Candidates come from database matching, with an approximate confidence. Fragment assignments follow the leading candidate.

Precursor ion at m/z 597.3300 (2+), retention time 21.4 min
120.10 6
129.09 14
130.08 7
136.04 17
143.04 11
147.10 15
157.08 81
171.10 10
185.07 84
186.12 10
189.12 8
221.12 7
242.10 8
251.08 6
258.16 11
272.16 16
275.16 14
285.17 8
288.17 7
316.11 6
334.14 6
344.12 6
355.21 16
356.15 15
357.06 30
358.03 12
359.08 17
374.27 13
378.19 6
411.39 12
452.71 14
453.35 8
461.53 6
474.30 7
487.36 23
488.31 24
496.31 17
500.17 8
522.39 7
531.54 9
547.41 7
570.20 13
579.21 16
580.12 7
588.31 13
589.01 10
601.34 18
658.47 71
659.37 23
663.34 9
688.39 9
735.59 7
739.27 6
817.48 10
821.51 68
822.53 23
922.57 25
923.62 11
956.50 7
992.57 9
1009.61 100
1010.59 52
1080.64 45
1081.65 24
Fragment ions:
147.10,y1 +K
275.16,y2 +Q
374.27,y3 +V
488.31,y4 +N
601.34,y5 +L
658.47,y6 +G
821.51,y7 +Y
411.39,y7 2+
922.57,y8 +T
1009.61,y9 +S
1080.64,y10 +A
185.07,b2 +IA
272.16,b3 +S
129.09,y1-H2O
258.16,y2-NH3
992.57,y9-NH3
355.21,b4-H2O
688.39,b7-H2O
157.08,a2
588.31,precursor-H2O 2+
136.04,imm. Y
659.37,y6 isotope
822.53,y7 isotope
923.62,y8 isotope
1010.59,y9 isotope
1081.65,y10 isotope
Best candidate: IASTYGLNVQK
Probability: 0.99
Also possible: -
Formula: C53H88N14O17 | Theoretical neutral mass: 1192.6452 Da | Mass error: +0.2 ppm | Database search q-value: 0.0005 | Taxon: Ruminiclostridium cellulolyticum | Precursor neutral mass: 1192.645 Da | Residues whose order the peaks leave open: none

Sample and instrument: Conditions of this sample: organism: Ruminiclostridium cellulolyticum + Desulfovibrio vulgaris + Methanospirillum hungatei + Methanosaeta concilii; strain: H10 + Hildenborough + JF-1 + GP6; material: cells (quad-culture cell pellet); medium: modified VM medium with 10 g/L cellulose. The peptides result from digestion with trypsin. Spectra were acquired by HCD fragmentation; the instrument was LTQ Orbitrap Elite. Fragment masses are of low resolution, good to about 0.5 m/z.